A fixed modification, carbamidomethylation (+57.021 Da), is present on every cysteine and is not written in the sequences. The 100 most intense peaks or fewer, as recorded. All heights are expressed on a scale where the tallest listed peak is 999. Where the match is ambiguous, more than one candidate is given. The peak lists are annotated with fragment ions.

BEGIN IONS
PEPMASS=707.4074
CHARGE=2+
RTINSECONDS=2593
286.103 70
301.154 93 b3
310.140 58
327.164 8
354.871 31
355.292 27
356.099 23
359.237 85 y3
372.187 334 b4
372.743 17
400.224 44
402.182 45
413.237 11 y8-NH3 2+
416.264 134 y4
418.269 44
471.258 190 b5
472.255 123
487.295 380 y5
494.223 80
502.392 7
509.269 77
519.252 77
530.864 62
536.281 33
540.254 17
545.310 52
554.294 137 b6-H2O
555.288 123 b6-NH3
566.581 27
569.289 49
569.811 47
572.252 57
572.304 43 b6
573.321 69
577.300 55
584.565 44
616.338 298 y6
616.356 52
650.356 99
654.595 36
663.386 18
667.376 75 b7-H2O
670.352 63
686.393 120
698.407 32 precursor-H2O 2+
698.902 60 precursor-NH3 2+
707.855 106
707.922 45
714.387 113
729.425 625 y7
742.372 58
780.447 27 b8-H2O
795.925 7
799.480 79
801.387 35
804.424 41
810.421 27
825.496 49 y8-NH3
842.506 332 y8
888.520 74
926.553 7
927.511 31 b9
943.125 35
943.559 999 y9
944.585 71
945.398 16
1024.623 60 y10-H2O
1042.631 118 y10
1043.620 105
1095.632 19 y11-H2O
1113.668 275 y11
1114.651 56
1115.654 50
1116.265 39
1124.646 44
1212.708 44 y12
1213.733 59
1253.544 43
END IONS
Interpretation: SNVAVTLLEAGLAR
Confidence in the match: near certain
Modified residues: none
Molecular formula: C61H108N18O20
Calculated mass: 1412.7987 Da
Error: +1.1 ppm
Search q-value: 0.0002

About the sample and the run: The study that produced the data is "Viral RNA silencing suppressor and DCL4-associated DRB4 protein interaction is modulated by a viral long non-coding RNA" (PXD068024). Source species: Nicotiana benthamiana. The sample: material: leaf; treatment: TurboID-EYFP-p14 (bait); extract: streptavidin enrichment of biotinylated proteins; dose: 200 µM biotin; time: 40 h post-infiltration plus 6 h biotin; method: timsTOF Pro 2, DDA. Digestion was done with trypsin.